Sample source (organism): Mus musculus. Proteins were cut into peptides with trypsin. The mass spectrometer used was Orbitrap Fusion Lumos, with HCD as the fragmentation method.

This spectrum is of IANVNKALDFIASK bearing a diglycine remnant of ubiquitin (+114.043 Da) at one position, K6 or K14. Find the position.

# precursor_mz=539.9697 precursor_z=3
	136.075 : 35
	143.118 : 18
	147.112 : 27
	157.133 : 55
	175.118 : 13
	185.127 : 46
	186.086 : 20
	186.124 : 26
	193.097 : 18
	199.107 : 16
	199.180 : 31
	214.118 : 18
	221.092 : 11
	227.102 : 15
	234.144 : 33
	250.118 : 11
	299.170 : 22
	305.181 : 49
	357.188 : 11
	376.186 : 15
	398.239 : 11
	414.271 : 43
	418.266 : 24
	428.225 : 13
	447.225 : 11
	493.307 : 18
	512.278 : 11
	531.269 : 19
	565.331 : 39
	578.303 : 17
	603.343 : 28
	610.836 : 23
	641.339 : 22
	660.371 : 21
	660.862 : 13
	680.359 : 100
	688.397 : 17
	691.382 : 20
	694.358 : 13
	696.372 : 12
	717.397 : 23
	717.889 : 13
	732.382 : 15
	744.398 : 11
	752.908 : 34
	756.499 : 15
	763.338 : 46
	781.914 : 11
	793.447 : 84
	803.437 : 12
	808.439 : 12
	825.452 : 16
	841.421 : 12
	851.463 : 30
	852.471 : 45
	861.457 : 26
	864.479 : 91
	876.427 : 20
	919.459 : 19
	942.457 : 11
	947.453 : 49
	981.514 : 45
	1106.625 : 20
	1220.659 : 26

K6 bears the modification, and the peptide is IANVNK(gg)ALDFIASK. The assignment to K6 agrees with y6 at 680.359, y7 at 793.447 and y8 at 864.479, while the assignment to K14 does not.

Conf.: firm
Assignments:
| m/z | ion |
|---|---|
| 147.112 | y1 |
| 157.133 | a2 |
| 185.127 | b2 |
| 186.086 | AN internal |
| 186.124 | NV-CO internal |
| 214.118 | NV internal |
| 234.144 | y2 |
| 299.170 | b3 |
| 305.181 | y3 |
| 357.188 | NK(gg) internal |
| 376.186 | LDF internal |
| 398.239 | b4 |
| 418.266 | y4 |
| 428.225 | NK(gg)A internal |
| 447.225 | ALDF internal |
| 512.278 | b5 |
| 565.331 | y5 |
| 610.836 | y10²⁺ |
| 660.371 | y11²⁺ |
| 680.359 | y6 |
| 717.397 | y12²⁺ |
| 744.398 | y13-NH3²⁺ |
| 752.908 | y13²⁺ |
| 793.447 | y7 |
| 808.439 | b7-NH3 |
| 825.452 | b7 |
| 864.479 | y8 |
| 1106.625 | y9 |
| 1220.659 | y10 |